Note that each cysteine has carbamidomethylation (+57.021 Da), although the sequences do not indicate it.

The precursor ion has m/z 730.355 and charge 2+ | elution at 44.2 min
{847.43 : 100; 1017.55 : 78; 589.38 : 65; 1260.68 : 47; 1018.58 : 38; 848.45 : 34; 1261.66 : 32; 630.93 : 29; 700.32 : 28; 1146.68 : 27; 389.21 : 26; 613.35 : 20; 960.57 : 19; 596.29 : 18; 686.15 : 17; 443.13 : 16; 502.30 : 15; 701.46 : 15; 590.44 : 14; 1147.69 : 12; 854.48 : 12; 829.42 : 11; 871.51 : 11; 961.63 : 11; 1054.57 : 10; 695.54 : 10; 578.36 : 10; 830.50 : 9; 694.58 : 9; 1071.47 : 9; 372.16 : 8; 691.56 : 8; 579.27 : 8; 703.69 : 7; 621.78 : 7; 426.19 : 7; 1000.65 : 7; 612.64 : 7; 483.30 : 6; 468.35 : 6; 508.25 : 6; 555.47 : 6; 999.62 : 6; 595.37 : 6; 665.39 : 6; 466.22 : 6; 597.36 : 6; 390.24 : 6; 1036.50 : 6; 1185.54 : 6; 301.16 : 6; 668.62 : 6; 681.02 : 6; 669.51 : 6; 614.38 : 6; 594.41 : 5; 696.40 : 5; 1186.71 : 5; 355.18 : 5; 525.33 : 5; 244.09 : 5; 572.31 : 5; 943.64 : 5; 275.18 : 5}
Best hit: AQNEGLEESLNQK (confidence 0.99)
Explained intensity: 80%; Species: Mesomycoplasma hyopneumoniae; Observed mass: 1458.695 Da; Order not fixed by the main ion series: A1-Q2, Q12-K13
Explained peaks: 275.18 is y2 | 389.21 is y3 | 502.30 is y4 | 589.38 is y5 | 847.43 is y7 | 960.57 is y8 | 1017.55 is y9 | 1146.68 is y10 | 1260.68 is y11 | 630.93 is y11++ | 443.13 is b4 | 613.35 is b6 | 871.51 is b8 | 1071.47 is b10 | 1185.54 is b11 | 372.16 is y3-NH3 | 572.31 is y5-NH3 | 700.32 is y6-H2O | 829.42 is y7-H2O | 999.62 is y9-H2O | 426.19 is b4-NH3 | 483.30 is b5-NH3 | 595.37 is b6-H2O | 596.29 is b6-NH3 | 854.48 is b8-NH3 | 1054.57 is b10-NH3 | 390.24 is y3 iso1 | 590.44 is y5 iso1 | 597.36 is b6-NH3 iso1 | 614.38 is b6 iso1 | 701.46 is y6-H2O iso1 | 848.45 is y7 iso1 | 961.63 is y8 iso1 | 1018.58 is y9 iso1 | 1147.69 is y10 iso1 | 1186.71 is b11 iso1 | 1261.66 is y11 iso1

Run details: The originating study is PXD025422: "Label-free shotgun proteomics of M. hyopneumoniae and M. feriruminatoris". The study covers Mesomycoplasma hyopneumoniae 232 and Mycoplasma feriruminatoris. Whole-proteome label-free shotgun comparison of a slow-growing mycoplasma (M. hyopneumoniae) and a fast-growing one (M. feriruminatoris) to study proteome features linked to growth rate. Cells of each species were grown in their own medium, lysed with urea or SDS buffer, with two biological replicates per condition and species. Sample details: strain: 232; material: cells; medium: Hayflick medium without glucose with 0.5% sodium pyruvate; time: 48 h growth. Protease for the digest: trypsin. Spectra were acquired by CID fragmentation; the instrument was LTQ Orbitrap Velos. Fragment m/z values are accurate only to about 0.5.